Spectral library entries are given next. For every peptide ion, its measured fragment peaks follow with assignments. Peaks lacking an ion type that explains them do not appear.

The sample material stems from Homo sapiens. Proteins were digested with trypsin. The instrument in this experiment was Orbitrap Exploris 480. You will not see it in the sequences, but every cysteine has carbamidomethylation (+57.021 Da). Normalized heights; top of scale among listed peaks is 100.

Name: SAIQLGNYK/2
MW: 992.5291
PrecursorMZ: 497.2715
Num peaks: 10
129.10 27 y1-H2O
131.08 39 a2
136.08 100 imm. Y
159.08 21 b2
272.16 16 b3
481.24 34 y4
594.32 44 y5
705.36 31 y6-NH3
722.39 29 y6
835.46 21 y7
Assignment confidence: very strong

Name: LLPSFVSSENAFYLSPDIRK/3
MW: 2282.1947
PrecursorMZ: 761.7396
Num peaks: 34
120.08 100 imm. F
129.10 13 y1-H2O
136.08 69 imm. Y
157.10 18 internal-PS-CO
167.08 11 internal-PS-H2O
185.09 28 internal-PS
199.18 69 a2
227.17 24 b2
314.15 21 internal-PSF-H2O
314.69 13 y5²⁺
332.16 32 internal-PSF
358.21 15 y6²⁺
416.30 46 y3
418.15 5 internal-SSEN
431.23 16 internal-PSFV
496.28 7 y8²⁺
518.26 6 internal-PSFVS
628.38 58 y5
715.41 79 y6
813.91 18 y14²⁺
814.42 23 y14²⁺ 13C
828.50 60 y7
863.45 19 y15²⁺
936.98 13 y16²⁺
980.50 16 y17²⁺
991.56 57 y8
1029.03 22 y18²⁺
1138.62 30 y9
1209.67 11 y10
1323.70 9 y11
1324.70 9 y11 13C
1539.76 7 y13
1540.76 7 y13 13C
1626.83 16 y14
Assignment confidence: very strong

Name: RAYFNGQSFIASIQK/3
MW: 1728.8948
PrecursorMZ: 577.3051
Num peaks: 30
120.08 100 imm. F
129.10 75 y1-H2O
130.09 12 y1-NH3
136.08 19 imm. Y
147.11 16 y1
173.13 13 internal-SI-CO
186.09 10 internal-GQ
201.12 11 internal-SI
207.11 10 internal-AY-CO
235.11 11 internal-AY
257.16 10 y2-H2O
258.15 17 y2-NH3
275.17 18 y2
391.21 41 b3
419.23 8 internal-SFIA
453.72 13 b8-H2O²⁺
454.21 8 b8-NH3²⁺
475.28 14 y4
538.27 38 b4
546.33 45 y5
652.32 22 b5
659.42 34 y6
681.35 9 a6
709.35 25 b6
806.47 17 y7
837.41 11 b7
893.51 27 y8
906.43 16 b8-H2O
924.44 9 b8
1071.49 8 b9
Assignment confidence: very strong

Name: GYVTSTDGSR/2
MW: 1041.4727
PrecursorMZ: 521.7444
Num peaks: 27
136.08 24 imm. Y
161.09 2 internal-TS-CO
171.08 3 internal-TS-H2O
173.13 8 internal-VT-CO
175.12 6 y1
183.11 5 internal-VT-H2O
189.09 2 internal-TS
193.10 74 a2
201.12 11 internal-VT
221.09 49 b2
302.15 1 b3-H2O
319.17 29 y3
320.16 9 b3
402.70 2 y8-H2O²⁺
403.20 2 b4-H2O
417.17 2 y4-NH3
421.21 2 b4
434.20 5 y4
518.22 1 y5-NH3
535.25 12 y5
604.27 2 y6-H2O
622.28 41 y6
705.32 5 y7-H2O
706.31 3 b7-H2O
723.33 100 y7
804.39 2 y8-H2O
822.39 31 y8
Assignment confidence: very strong

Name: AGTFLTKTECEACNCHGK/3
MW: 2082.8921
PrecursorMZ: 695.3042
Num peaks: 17
120.08 56 imm. F
129.10 100 y1-H2O
133.04 28 imm. C(cam)
147.11 26 y1
186.12 19 y2-H2O
212.10 25 b3-H2O
230.11 40 b3
615.27 28 y5
689.32 28 precursor-H2O³⁺
747.29 25 y12²⁺
775.30 30 y6
797.83 68 y13²⁺
845.86 23 y14-NH3²⁺
846.34 37 y7
854.37 64 y14²⁺
927.92 25 y15²⁺
975.40 28 y8
Assignment confidence: very strong